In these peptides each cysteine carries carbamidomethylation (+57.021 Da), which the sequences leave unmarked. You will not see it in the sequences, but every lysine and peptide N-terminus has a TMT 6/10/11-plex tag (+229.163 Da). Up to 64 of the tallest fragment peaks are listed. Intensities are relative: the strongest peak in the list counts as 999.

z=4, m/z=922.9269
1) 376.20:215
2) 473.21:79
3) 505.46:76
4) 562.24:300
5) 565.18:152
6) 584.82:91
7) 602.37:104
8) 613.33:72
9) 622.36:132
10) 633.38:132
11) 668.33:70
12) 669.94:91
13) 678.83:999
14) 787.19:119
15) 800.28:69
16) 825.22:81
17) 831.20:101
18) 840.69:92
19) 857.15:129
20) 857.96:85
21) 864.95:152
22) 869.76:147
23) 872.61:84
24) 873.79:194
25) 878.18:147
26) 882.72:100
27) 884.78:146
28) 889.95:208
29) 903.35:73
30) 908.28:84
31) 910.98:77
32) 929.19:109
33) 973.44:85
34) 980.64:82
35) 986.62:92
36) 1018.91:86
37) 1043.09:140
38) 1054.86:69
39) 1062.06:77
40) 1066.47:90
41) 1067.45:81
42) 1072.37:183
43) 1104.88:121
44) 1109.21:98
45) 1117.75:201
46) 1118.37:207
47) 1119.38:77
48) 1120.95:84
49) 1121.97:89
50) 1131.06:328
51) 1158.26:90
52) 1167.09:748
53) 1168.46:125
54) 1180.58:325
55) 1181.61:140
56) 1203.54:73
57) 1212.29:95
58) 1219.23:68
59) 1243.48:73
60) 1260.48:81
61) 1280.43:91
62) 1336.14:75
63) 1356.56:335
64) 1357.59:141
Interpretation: VEGSPTEEANLPTELQDNSLS(+79.97)PAAS(+79.97)EAGEK
Probability correct: 0.85
Alternative assignments: VEGSPTEEANLPTELQDNS(+79.97)LSPAAS(+79.97)EAGEK, probability 0.05
Localization is not certain.
Mods: phosphorylation on S21 and phosphorylation on S25
Molecular formula: C143[13C]8H246N36[15N]2O64P2
Calculated monoisotopic mass: 3687.6847 Da
Source protein: Lipopolysaccharide-responsive and beige-like anchor protein (LRBA, P50851)
Protein positions: 1115-1144
Taxon: Homo sapiens
Precursor neutral mass: 3687.678 Da
Fragment matches under the best match:
1) 376.20:215 <y1>
2) 473.21:79 <n/a>
3) 505.46:76 <n/a>
4) 562.24:300 <y3>
5) 565.18:152 <n/a>
6) 584.82:91 <y9^2>
7) 602.37:104 <b4>
8) 613.33:72 <n/a>
9) 622.36:132 <n/a>
10) 633.38:132 <y4>
11) 668.33:70 <y10^2>
12) 669.94:91 <n/a>
13) 678.83:999 <b11^2>
14) 787.19:119 <n/a>
15) 800.28:69 <b6>
16) 825.22:81 <n/a>
17) 831.20:101 <n/a>
18) 840.69:92 <n/a>
19) 857.15:129 <n/a>
20) 857.96:85 <n/a>
21) 864.95:152 <n/a>
22) 869.76:147 <n/a>
23) 872.61:84 <n/a>
24) 873.79:194 <n/a>
25) 878.18:147 <n/a>
26) 882.72:100 <n/a>
27) 884.78:146 <n/a>
28) 889.95:208 <b15-H2O^2>
29) 903.35:73 <n/a>
30) 908.28:84 <n/a>
31) 910.98:77 <n/a>
32) 929.19:109 <n/a>
33) 973.44:85 <y8-H3PO4>
34) 980.64:82 <n/a>
35) 986.62:92 <n/a>
36) 1018.91:86 <y17-H3PO4^2>
37) 1043.09:140 <n/a>
38) 1054.86:69 <n/a>
39) 1062.06:77 <n/a>
40) 1066.47:90 <n/a>
41) 1067.45:81 <n/a>
42) 1072.37:183 <n/a>
43) 1104.88:121 <n/a>
44) 1109.21:98 <n/a>
45) 1117.75:201 <n/a>
46) 1118.37:207 <y18^2>
47) 1119.38:77 <n/a>
48) 1120.95:84 <b19^2>
49) 1121.97:89 <n/a>
50) 1131.06:328 <n/a>
51) 1158.26:90 <n/a>
52) 1167.09:748 <y19^2>
53) 1168.46:125 <y9>
54) 1180.58:325 <n/a>
55) 1181.61:140 <n/a>
56) 1203.54:73 <n/a>
57) 1212.29:95 <b21-H3PO4^2>
58) 1219.23:68 <n/a>
59) 1243.48:73 <b10>
60) 1260.48:81 <n/a>
61) 1280.43:91 <y21^2>
62) 1336.14:75 <b23-H2O^2>
63) 1356.56:335 <b11>
64) 1357.59:141 <b11 M+1>

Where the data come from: Derived from Homo sapiens. Recorded for this sample: strain: HEK293T; material: cells; extract: phosphopeptide enrichment (Fe-NTA); fraction: 2. Proteins were digested with trypsin. Mass spectrometer Orbitrap Fusion Lumos, fragmentation CID. The fragment scans are low resolution (about ±0.5 m/z).